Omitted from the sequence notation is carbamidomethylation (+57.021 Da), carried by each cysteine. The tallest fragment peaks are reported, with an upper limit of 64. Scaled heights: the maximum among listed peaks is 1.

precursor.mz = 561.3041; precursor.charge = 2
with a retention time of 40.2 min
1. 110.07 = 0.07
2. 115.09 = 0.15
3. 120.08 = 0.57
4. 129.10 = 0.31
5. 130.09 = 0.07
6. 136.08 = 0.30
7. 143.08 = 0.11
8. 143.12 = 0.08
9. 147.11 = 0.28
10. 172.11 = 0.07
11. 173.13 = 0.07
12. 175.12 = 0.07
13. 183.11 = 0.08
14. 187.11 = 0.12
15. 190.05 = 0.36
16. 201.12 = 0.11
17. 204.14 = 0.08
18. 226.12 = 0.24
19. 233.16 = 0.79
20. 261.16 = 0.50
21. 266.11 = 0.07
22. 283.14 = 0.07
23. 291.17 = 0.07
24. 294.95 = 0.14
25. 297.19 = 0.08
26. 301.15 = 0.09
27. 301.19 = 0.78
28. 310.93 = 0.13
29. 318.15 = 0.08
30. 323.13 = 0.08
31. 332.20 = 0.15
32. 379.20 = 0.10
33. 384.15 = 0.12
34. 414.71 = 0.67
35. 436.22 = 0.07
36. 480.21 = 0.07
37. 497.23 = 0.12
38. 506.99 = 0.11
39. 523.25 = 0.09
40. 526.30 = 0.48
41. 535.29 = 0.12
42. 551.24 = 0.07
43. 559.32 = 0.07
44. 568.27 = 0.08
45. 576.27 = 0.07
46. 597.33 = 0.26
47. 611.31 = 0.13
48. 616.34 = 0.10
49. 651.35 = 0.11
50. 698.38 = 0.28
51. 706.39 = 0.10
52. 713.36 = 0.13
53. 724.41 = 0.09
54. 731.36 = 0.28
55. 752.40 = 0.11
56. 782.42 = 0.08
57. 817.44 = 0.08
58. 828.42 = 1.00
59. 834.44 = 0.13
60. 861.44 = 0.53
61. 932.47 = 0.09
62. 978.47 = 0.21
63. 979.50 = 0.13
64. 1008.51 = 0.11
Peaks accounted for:
147.11,y1 +K
204.14,y2 +G
301.19,y3 +P
526.30,y5 +PQ
597.33,y6 +A
698.38,y7 +T
861.44,y8 +Y
1008.51,y9 +F
261.16,b2 +IF
129.10,y1-H2O
130.09,y1-NH3
187.11,y2-NH3
233.16,a2
226.12,internal PQ
120.08,immonium F
136.08,immonium Y
ID: IFYTAPQPGK
Confidence: 99%
Formula: C54H80N12O14 | Calculated mass: 1120.5917 Da | From protein: Filamin-A (FLNA, P21333) | Residues: 1710-1719 | Neutral mass: 1120.594 Da

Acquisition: Species sampled: Homo sapiens. Ions fragmented via HCD.